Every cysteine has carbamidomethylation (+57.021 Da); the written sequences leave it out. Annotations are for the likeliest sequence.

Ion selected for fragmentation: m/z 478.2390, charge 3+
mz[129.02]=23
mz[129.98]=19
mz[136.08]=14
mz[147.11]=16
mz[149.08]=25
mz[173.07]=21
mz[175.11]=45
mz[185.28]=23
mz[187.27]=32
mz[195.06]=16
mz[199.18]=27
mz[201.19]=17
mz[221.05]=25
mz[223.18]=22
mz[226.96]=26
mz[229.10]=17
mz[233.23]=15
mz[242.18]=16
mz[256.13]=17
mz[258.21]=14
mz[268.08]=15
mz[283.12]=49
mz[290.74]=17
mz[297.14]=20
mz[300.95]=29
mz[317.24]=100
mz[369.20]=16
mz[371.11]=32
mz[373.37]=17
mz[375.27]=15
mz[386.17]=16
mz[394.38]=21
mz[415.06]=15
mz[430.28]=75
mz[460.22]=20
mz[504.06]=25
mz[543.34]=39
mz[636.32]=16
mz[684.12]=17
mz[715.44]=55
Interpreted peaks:
b2: 129.02
y1: 175.11
b4(2+): 187.27
y2-NH3: 229.10
b3: 258.21
y3: 317.24
y8(2+): 415.06
y4: 430.28
y5: 543.34
y7: 715.44
Suggested sequence: AGEDMTIGDLIAAR
Confidence: 0.99
Close rivals: none in contention
Elemental formula: C59H101N17O22S | Monoisotopic mass: 1431.7028 Da | Precursor mass error: -5.3 ppm | Intensity explained: 40% | Backbone bonds with an ion: 9 of 13 | From protein: Major facilitator superfamily (MFS) profile domain-containing protein (AB1Y20_015882, A0AB34K1R0) | Protein positions: 255-268 | Species: Prymnesium parvum | Precursor neutral mass: 1431.695 Da | Residues the ladder does not order: A1-G2, M5-T6, G8-D9

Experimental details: The sample was sourced from Prymnesium parvum. Sample details: strain: 12B1; material: lyophilized cell pellet; extract: tryptic peptides (urea/SDS lysate). For digestion, trypsin was used. MS/MS on Orbitrap Fusion, fragmentation by HCD. MS2 resolution: low (0.5 m/z tolerance).